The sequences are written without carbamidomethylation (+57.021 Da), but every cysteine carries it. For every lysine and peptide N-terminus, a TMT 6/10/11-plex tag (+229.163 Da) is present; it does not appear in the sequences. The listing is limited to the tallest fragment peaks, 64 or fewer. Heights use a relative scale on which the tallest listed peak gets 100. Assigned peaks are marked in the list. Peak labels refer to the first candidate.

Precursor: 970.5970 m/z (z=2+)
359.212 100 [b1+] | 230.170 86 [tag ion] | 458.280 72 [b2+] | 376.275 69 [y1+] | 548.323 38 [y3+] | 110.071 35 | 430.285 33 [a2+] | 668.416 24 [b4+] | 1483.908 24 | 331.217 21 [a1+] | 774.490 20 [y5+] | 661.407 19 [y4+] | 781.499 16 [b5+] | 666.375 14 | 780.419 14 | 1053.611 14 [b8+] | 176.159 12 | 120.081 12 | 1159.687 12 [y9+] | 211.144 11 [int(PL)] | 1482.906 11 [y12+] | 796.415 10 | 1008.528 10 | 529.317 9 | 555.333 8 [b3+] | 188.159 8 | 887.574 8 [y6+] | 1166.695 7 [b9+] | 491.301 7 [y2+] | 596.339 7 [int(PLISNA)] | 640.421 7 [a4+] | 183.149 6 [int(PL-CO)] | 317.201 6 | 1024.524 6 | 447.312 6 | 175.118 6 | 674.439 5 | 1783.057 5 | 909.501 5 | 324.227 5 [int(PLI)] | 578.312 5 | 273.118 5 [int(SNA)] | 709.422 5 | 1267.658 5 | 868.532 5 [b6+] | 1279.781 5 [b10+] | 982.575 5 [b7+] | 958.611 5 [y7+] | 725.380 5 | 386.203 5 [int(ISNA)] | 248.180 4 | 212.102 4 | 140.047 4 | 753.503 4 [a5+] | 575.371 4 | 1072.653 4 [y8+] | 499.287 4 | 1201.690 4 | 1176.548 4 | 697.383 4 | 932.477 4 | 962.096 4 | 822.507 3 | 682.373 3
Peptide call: EVPLISNAILIGDK (99%)
Mods: only the fixed ones
Molecular formula: C83[13C]8H156N18[15N]2O25
Error: +1.8 ppm
Bond coverage: 13 of 13
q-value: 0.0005
Protein's organism: Nematostella vectensis
Neutral mass: 1939.179 Da
Order not fixed by the main ion series: none

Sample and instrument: The sample was taken from Nematostella vectensis. The sample: material: decellularized mesoglea (extracellular matrix). Digestion of the proteins employed trypsin. Which instrument? Q Exactive.